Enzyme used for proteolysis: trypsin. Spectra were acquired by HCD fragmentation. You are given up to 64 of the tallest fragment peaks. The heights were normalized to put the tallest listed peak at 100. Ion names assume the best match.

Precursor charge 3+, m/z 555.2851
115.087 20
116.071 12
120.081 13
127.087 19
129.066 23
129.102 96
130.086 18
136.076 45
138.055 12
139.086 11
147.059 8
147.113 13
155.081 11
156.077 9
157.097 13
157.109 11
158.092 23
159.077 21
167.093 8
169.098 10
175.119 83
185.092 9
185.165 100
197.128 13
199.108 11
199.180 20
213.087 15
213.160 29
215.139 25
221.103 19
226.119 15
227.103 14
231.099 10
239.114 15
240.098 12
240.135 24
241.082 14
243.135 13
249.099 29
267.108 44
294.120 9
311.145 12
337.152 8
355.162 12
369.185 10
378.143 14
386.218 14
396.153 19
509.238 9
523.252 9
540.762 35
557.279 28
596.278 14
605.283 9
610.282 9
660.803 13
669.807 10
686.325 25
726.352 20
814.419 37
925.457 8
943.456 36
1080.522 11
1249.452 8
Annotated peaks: 175.119 y1, 557.279 y4, 686.325 y5, 814.419 y6, 943.456 y7, 1080.522 y8, 540.762 y8++, 605.283 y9++, 669.807 y10++, 726.352 y11++, 213.160 b2, 157.109 y1-H2O, 158.092 y1-NH3, 311.145 y2-NH3, 156.077 y2-NH3++, 925.457 y7-H2O, 596.278 y9-H2O++, 660.803 y10-H2O++, 185.165 a2, 378.143 EEH-H2O internal, 396.153 EEH internal, 509.238 LEEH internal
Best candidate: VLLEEHEKETQH(+15.99)R, 0.75
Neutral mass: 1662.833 Da